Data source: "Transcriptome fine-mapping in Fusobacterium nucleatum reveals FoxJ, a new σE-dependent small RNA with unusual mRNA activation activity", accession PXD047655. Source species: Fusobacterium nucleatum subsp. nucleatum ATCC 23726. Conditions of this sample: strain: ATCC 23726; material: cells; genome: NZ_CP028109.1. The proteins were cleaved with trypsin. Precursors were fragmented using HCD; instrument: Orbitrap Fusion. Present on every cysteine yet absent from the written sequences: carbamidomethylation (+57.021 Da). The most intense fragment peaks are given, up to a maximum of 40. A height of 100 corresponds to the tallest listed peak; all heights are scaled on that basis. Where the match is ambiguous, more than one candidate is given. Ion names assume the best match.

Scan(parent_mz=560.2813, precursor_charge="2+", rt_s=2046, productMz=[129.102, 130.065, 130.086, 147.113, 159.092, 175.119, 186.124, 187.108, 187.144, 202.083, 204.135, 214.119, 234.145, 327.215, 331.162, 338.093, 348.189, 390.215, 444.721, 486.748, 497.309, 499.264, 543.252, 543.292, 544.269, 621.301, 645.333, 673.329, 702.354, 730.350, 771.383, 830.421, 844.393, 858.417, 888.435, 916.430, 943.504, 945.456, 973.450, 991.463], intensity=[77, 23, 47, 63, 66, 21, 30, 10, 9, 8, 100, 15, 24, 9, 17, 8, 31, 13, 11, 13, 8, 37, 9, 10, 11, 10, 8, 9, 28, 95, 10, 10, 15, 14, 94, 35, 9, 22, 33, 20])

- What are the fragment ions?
  y1 at 147.113, y2 at 204.135, y3 at 390.215, y6 at 621.301, b3 at 327.215, b5 at 499.264, b7 at 673.329, b8 at 730.350, b9 at 916.430, b10 at 973.450, y1-H2O at 129.102, y1-NH3 at 130.086, y2-H2O at 186.124, y2-NH3 at 187.108, a7 at 645.333, a8 at 702.354, a9 at 888.435, a10 at 945.456, imm W at 159.092

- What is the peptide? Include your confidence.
  IGRGN[Deamidated]SSGWGK, probability 99%